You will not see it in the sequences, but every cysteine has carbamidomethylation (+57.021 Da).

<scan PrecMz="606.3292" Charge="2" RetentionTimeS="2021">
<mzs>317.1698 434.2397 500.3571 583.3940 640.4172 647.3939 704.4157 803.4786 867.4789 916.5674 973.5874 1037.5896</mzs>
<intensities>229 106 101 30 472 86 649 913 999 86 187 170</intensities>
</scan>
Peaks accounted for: 500.3571 -> y4, 647.3939 -> y5 +M[+15.9949], 704.4157 -> y6 +G, 867.4789 -> y7 +Y, 434.2397 -> y7^2, 1037.5896 -> y9 +GL, 583.3940 -> y5-CH4SO, 640.4172 -> y6-CH4SO, 803.4786 -> y7-CH4SO, 916.5674 -> y8-CH4SO, 973.5874 -> y9-CH4SO
Likeliest peptide: SSGLYGM[+15.9949]LIVR (confidence 0.99)
Elemental formula: C53H90N14O16S
Precursor error: +4.8 ppm
Bonds covered: 5 of 10
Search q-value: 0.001

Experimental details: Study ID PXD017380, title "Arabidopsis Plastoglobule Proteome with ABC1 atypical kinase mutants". Taxonomy: Arabidopsis thaliana. Sample conditions: strain: Col-0; time: 2.5 weeks growth; medium: soil, 16 hour photoperiod. The proteins were cleaved with trypsin. Data were collected on Q Exactive.